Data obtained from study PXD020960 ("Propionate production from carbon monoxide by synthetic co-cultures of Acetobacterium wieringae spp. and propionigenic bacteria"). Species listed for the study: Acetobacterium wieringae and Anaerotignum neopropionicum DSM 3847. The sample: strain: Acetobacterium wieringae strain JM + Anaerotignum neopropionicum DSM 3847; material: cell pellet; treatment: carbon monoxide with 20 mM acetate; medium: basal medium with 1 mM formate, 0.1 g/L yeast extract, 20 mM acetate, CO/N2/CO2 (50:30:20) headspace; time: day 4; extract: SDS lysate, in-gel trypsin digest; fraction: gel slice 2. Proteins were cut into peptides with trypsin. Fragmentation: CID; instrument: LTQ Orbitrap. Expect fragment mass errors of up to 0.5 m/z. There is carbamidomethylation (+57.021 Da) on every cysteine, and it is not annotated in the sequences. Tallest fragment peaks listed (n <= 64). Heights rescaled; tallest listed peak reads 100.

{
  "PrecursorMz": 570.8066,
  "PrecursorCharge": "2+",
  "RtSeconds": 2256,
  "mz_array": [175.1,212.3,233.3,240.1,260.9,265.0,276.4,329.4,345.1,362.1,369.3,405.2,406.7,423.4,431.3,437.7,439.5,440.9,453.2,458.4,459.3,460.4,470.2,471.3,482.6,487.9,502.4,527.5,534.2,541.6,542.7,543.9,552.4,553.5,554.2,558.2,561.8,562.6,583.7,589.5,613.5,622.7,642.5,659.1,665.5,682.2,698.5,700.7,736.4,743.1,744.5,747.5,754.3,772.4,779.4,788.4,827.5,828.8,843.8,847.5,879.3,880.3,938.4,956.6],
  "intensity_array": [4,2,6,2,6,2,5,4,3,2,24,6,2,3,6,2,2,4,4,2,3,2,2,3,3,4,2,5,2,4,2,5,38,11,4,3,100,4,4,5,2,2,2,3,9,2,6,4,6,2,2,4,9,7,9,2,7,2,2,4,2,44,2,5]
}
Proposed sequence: FLTNIFETR - very strong
Modifications: none; Elemental formula: C53H81N13O15; Calculated monoisotopic mass: 1139.5975 Da; Organism: Acetobacterium wieringae; Observed mass: 1139.599 Da
Fragment ions: 175.1: y1; 405.2: y3; 552.4: y4; 665.5: y5; 779.4: y6; 880.3: y7; 362.1: b3; 589.5: b5; 736.4: b6; 534.2: y4-18; 458.4: b4-18; 459.3: b4-17; 847.5: b7-18; 233.3: a2; 561.8: precursor-18(2+); 553.5: y4+i